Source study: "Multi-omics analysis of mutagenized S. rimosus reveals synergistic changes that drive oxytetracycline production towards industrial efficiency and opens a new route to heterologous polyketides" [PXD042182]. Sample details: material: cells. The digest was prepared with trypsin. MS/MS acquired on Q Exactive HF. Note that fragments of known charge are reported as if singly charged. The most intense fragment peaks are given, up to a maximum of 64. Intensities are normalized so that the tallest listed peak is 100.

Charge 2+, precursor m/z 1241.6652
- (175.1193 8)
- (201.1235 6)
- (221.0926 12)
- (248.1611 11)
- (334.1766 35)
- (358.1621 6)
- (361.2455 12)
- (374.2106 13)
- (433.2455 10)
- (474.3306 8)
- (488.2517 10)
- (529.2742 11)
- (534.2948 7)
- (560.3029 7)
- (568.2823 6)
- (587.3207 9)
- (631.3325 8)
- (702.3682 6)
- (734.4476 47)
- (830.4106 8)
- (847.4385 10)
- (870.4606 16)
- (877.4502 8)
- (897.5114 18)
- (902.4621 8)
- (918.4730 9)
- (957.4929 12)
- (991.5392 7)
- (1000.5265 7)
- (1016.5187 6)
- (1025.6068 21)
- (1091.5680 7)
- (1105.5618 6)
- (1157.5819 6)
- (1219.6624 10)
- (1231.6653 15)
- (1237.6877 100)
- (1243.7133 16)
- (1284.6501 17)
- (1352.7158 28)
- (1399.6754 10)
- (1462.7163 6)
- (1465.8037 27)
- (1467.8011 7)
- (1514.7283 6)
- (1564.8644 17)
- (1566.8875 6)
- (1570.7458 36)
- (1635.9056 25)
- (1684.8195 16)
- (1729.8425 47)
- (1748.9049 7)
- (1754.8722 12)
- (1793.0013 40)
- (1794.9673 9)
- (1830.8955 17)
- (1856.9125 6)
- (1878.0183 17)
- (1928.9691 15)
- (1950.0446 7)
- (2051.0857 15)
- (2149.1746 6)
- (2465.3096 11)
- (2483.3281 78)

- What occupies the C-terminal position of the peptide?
  K, lysine.

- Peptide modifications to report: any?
  Negative.

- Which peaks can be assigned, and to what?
  248.1611	y2
361.2455	y3
474.3306	y4
734.4476	y6
897.5114	y7
1025.6068	y8
1237.6877	y10
1352.7158	y11
1465.8037	y12
1564.8644	y13
1635.9056	y14
1878.0183	y16
2149.1746	y19
221.0926	b2
334.1766	b3
433.2455	b4
534.2948	b5
847.4385	b8
918.4730	b9
1748.9049	b16
587.3207	b6-H2O
830.4106	b8-NH3
201.1235	int(VT)
374.2106	int(PYL)

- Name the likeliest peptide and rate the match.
  GYIVTANQAVIDPDKYPYLLTK [0.99]

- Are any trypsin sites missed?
  Uncut after K15; total 1.

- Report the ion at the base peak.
  Peak m/z 1237.6877 -> y10: the last 10 residues (PDKYPYLLTK), charge 1+.

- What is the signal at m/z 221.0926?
  m/z 221.0926 is labelled b2, which refers to the first 2 residues (GY), charge 1+.

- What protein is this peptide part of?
  Acyl-homoserine lactone acylase QuiP (quiP, A0ABY3Z5H8), residues 606 to 627.